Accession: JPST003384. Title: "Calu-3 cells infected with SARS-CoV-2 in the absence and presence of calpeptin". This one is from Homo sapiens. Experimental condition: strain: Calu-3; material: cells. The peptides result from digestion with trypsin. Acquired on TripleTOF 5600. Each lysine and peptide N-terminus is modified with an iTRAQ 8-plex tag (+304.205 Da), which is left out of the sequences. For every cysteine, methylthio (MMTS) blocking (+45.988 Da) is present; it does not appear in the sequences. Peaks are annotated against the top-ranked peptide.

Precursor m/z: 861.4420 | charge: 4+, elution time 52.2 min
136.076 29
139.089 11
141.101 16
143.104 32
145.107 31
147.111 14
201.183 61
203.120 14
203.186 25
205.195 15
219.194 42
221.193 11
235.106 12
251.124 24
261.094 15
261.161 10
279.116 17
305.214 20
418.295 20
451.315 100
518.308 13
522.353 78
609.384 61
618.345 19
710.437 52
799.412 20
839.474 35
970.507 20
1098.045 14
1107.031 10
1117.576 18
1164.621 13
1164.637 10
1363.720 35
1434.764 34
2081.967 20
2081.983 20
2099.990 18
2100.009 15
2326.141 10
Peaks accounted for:
136.076,imm Y
235.106,AY internal
279.116,FM internal
305.214,whole tag
451.315,y1
518.308,b6²⁺
522.353,y2
609.384,y3
618.345,b8²⁺
710.437,y4
799.412,b11²⁺
839.474,y5
970.507,y6
1098.045,b17-H2O²⁺
1107.031,b17²⁺
1117.576,y7
1164.637,b7
1363.720,b9
1434.764,b10
2081.983,b16-H2O
2099.990,b16
2326.141,b18
Putative peptide: RAVEFQEAQAYADDNSLLFMETSAK [99%]
PTMs: only the fixed ones
Chemical formula: C137[13C]14H236N38[15N]2O49S
Calculated mass: 3441.7336 Da
Mass error: +1.5 ppm
Backbone bonds with an ion: 15 of 24
Protein match: Ras-related protein Rab-5C (RAB5C, P51148)
Residues: 142-166
Species: Homo sapiens
Observed mass: 3441.739 Da